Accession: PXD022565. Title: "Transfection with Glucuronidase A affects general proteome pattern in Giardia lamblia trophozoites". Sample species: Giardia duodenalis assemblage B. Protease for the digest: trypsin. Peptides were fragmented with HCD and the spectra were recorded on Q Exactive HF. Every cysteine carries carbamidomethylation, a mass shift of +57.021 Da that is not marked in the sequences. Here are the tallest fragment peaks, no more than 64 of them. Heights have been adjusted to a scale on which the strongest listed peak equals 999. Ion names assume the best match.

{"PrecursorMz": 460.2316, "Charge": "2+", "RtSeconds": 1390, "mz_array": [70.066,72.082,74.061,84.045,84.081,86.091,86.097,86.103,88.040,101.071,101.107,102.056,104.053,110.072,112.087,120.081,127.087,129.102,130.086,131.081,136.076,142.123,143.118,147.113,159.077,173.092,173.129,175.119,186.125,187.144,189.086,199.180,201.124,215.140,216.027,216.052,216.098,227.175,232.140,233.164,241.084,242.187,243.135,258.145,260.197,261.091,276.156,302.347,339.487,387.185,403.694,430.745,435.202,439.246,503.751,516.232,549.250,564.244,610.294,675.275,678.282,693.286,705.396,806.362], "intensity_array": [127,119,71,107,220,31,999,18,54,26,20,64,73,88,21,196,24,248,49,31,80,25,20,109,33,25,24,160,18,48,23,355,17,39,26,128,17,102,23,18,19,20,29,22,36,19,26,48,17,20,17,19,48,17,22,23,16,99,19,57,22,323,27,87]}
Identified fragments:
175.119 → y1 +R
435.202 → y3 +ME
564.244 → y4 +E
693.286 → y5 +E
806.362 → y6 +L
403.694 → y6²⁺
227.175 → b2 +LL
675.275 → y5-H2O
199.180 → a2
215.140 → LE-CO internal
243.135 → LE internal
261.091 → EM internal
84.045 → imm. E-H2O
86.097 → imm. L/I
102.056 → imm. E
104.053 → imm. M
112.087 → imm. R-NH3
Ranked matches:
  LLEEMER (confidence 99%)
Chemical formula: C38H66N10O14S
Intensity explained: 53%
Bond coverage: 5 of 6
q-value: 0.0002
Species: Giardia duodenalis
Measured neutral mass: 918.449 Da
Order not fixed by the main ion series: M5-E6